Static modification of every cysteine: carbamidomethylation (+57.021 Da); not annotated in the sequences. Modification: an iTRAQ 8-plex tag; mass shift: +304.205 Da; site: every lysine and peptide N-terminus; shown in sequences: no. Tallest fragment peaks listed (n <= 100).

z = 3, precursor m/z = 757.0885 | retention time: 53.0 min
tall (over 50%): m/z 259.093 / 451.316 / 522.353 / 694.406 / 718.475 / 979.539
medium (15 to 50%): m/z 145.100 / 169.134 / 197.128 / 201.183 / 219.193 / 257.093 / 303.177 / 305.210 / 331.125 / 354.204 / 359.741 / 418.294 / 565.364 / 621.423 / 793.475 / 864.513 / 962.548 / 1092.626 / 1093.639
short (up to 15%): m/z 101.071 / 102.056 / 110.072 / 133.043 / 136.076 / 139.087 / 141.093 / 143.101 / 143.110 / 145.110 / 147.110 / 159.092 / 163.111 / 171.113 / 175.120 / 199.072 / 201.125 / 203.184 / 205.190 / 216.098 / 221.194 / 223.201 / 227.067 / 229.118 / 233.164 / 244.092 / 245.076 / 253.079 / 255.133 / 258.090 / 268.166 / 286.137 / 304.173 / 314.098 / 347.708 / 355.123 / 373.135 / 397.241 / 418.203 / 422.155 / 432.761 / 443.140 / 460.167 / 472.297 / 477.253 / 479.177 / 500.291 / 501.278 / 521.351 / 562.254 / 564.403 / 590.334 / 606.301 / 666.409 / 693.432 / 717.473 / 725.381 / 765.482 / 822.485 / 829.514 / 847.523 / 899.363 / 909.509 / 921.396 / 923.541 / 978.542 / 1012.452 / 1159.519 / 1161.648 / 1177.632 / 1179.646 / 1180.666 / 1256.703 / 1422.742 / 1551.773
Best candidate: LFEVADLSQDEPVAK
Assignment confidence: confident
Calculated mass: 2268.2463 Da
Taxon: Penaeus vannamei
Fragment annotation: y1+ = 451.32 | y2+ = 522.35 | y3+ = 621.42 | y4+ = 718.48 | y4++ = 359.74 | y5+ = 847.52 | y6+ = 962.55 | y8+ = 1177.63 | b1+ = 418.29 | b2+ = 565.36 | b3+ = 694.41 | b4+ = 793.48 | b5+ = 864.51 | b6+ = 979.54 | b7+ = 1092.63 | b8+ = 1179.65 | b10+ = 1422.74 | b11+ = 1551.77 | y5-H2O+ = 829.51 | b8-H2O+ = 1161.65 | a3+ = 666.41 | a4+ = 765.48 | int(PV-CO) = 169.13 | int(VA) = 171.11 | int(PV) = 197.13 | int(LS) = 201.13 | int(SQ) = 216.10 | int(DE-H2O) = 227.07 | int(EV) = 229.12 | int(QD) = 244.09 | int(DE) = 245.08 | int(PVA) = 268.17 | int(VAD) = 286.14 | int(SQD) = 331.13 | int(QDE-H2O) = 355.12 | int(QDE) = 373.14 | int(SQDE) = 460.17 | imm. Q = 101.07 | imm. E = 102.06 | tag ion = 305.21 | b7+ iso1 = 1093.64

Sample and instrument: Taxon: Penaeus vannamei. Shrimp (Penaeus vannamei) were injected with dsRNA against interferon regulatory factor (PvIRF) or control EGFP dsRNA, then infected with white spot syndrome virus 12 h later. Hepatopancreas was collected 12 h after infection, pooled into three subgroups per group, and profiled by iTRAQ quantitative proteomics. Recorded for this sample: material: hepatopancreas; treatment: white spot syndrome virus infection; time: 12 h post infection. The digestion used trypsin. Run on Q Exactive HF.